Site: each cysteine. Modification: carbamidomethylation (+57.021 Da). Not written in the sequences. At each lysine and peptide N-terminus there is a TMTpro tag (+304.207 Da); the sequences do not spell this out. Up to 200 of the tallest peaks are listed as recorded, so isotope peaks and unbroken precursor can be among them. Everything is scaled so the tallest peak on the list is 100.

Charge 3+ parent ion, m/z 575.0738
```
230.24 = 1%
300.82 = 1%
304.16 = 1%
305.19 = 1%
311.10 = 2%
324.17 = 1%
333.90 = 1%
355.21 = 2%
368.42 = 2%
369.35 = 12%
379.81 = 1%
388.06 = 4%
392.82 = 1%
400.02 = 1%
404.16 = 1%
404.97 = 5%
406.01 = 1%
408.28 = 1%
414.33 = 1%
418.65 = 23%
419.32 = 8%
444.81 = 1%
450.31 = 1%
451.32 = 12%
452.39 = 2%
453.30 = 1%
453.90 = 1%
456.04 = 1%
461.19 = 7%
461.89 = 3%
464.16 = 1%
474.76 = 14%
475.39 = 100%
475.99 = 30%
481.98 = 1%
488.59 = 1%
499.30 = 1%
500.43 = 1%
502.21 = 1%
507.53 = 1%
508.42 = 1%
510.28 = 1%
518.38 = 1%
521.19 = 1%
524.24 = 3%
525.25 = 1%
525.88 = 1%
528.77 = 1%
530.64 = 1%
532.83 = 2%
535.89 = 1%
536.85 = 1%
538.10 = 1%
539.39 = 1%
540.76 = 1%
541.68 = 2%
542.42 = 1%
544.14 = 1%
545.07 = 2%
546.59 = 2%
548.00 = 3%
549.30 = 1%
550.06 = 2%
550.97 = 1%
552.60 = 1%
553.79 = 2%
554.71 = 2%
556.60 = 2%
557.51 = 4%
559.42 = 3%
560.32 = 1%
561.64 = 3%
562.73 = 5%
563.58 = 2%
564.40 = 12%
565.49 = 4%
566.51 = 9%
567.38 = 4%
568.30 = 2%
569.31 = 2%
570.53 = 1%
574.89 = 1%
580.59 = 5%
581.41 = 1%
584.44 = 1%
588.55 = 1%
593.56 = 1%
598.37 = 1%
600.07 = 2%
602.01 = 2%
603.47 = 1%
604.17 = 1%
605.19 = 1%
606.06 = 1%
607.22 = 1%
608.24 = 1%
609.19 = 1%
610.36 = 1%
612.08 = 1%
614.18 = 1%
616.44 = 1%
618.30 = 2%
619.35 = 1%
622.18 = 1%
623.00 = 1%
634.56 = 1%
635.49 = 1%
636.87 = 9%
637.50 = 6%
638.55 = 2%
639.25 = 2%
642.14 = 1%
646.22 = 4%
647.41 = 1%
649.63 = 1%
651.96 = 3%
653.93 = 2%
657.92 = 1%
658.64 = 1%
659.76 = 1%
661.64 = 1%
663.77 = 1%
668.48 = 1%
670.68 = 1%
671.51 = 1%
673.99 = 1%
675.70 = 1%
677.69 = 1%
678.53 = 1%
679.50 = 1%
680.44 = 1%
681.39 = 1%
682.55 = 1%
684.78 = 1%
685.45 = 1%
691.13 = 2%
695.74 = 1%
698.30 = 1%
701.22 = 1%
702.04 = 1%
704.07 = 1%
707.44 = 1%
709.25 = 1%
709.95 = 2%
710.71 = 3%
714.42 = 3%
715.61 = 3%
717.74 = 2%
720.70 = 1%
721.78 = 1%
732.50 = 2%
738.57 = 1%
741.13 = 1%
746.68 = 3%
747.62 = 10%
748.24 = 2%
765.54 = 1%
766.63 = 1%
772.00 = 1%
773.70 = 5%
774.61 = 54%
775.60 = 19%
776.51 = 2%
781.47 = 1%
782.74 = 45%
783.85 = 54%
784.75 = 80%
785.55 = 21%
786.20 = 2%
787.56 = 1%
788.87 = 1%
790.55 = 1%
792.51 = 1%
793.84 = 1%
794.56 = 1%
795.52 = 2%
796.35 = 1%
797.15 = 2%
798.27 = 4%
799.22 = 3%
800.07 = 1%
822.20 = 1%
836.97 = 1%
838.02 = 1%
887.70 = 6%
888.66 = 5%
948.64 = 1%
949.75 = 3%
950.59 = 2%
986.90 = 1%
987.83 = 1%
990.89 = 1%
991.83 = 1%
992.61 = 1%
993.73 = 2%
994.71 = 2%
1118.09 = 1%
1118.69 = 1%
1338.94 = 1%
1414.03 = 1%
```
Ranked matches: {"KVLPLLK": "95%"}
Molecular formula: C64[13C]21H150N12[15N]6O17 | Theoretical neutral mass: 1722.1953 Da | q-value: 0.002
Peak identities:
- 369.35: b1^2
- 388.06: y4^2
- 418.65: b2^2
- 451.32: y1
- 452.39: y1 iso1
- 475.39: b3^2
- 524.24: b4^2
- 564.40: y2
- 565.49: y2 iso1
- 580.59: b5^2
- 636.87: b6^2
- 774.61: y4
- 775.60: y4 iso1
- 887.70: y5
- 949.75: b3
- 950.59: b3 iso1

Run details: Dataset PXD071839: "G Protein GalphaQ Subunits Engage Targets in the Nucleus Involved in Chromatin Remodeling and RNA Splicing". The sample analysed here came from Homo sapiens. Recorded for this sample: strain: HEK293A; material: cells; extract: streptavidin pulldown of biotinylated proteins; multiplexed conditions: Galphaq(Q209L)-TurboID, Galphaq(wild type)-TurboID, TurboID-CaaX control. Digestion: trypsin. Spectra were recorded on Orbitrap Fusion using CID fragmentation. Fragments were measured at unit resolution, so match them within 0.5 m/z.